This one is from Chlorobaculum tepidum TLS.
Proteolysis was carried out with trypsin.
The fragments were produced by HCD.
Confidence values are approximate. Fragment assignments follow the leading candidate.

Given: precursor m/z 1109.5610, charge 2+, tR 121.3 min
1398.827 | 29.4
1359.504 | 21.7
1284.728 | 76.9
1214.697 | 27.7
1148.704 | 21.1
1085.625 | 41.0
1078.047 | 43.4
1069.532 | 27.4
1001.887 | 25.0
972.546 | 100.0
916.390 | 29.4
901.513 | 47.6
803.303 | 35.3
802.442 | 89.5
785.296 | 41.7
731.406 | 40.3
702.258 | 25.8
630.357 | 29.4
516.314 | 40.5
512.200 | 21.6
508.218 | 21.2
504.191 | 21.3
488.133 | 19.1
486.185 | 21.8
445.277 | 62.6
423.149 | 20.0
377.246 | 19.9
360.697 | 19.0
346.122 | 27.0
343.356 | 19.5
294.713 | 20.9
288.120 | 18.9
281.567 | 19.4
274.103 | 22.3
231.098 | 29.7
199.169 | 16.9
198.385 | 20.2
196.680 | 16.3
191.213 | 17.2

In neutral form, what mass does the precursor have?
Computed: 2217.107 Da. Method: (m/z − 1.00728) × 2.

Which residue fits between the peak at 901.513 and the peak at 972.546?
Difference 71.033, in line with alanine (A) (residue mass 71.037).

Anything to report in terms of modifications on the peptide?
Modifications to report: none.

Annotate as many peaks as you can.
int. ET 231.098
b3 274.103
int. GET 288.120
int. TED 346.122
y4 445.277
b5-18 486.185
b5 504.191
y5 516.314
y6 630.357
b7-18 702.258
y7 731.406
y8 802.442
b8-18 803.303
y9 901.513
b9-18 916.390
y10 972.546
y11 1085.625
y13 1284.728

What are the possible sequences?
SGETEDTTIAQIAVATNAGQIK
Estimated confidence: confident, 99%
Runners-up: nothing close